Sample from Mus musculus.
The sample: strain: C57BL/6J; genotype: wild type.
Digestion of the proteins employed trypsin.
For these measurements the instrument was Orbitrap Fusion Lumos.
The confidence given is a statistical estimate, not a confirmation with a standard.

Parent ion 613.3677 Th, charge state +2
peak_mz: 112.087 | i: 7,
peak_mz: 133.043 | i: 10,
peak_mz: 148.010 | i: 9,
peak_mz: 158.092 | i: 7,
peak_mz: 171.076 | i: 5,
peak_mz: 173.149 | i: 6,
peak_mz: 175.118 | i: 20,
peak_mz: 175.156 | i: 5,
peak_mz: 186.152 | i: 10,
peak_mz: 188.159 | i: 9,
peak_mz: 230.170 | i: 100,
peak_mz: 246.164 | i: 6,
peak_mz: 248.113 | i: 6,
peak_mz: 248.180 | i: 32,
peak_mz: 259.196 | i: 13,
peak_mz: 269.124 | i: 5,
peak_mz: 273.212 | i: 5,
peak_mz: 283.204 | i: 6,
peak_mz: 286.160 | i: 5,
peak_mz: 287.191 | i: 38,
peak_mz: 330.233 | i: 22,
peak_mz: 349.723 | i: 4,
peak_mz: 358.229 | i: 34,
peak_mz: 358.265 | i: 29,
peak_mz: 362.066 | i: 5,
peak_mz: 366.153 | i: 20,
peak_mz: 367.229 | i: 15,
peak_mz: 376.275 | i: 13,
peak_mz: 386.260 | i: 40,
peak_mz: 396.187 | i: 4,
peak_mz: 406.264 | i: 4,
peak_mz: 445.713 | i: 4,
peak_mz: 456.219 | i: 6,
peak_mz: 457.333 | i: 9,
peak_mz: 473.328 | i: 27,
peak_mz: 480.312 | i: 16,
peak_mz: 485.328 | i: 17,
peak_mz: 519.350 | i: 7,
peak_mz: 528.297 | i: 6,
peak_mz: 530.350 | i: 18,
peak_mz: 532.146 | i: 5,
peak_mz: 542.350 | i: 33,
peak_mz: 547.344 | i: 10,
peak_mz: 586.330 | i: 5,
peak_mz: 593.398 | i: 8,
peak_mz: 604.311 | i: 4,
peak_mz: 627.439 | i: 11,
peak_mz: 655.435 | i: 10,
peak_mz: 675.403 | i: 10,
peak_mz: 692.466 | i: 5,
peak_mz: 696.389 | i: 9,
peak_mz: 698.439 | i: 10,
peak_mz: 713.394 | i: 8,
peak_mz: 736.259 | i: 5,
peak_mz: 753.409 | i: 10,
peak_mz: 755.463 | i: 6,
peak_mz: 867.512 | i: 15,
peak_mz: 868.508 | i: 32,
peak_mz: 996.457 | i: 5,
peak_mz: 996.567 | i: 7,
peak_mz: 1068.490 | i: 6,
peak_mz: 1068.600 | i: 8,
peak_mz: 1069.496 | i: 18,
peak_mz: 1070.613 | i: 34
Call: [TMT6plex]-GAP[Oxidation]GPAGPK[TMT6plex] 0.90
Modifications: a TMT 6/10/11-plex tag on the N-terminus, oxidation on P3 and a TMT 6/10/11-plex tag on K9 | Chemical formula: C49[13C]8H94N12[15N]2O15 | Theoretical neutral mass: 1224.7232 Da | Share of listed intensity explained: 43% | Cleavages seen: 7 of 8 | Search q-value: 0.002 | Observed mass: 1224.721 Da
Interpreted peaks: 230.170 [cleaved tag]; 259.196 [a1]; 287.191 [b1]; 330.233 [a2]; 349.723 [y5(2+)]; 358.229 [b2]; 358.265 [y1-18]; 376.275 [y1]; 396.187 [int(P[Oxidation]GPAG)]; 473.328 [y2]; 528.297 [b4]; 530.350 [y3]; 696.389 [b6]; 698.439 [y5]; 753.409 [b7]; 755.463 [y6]; 868.508 [y7]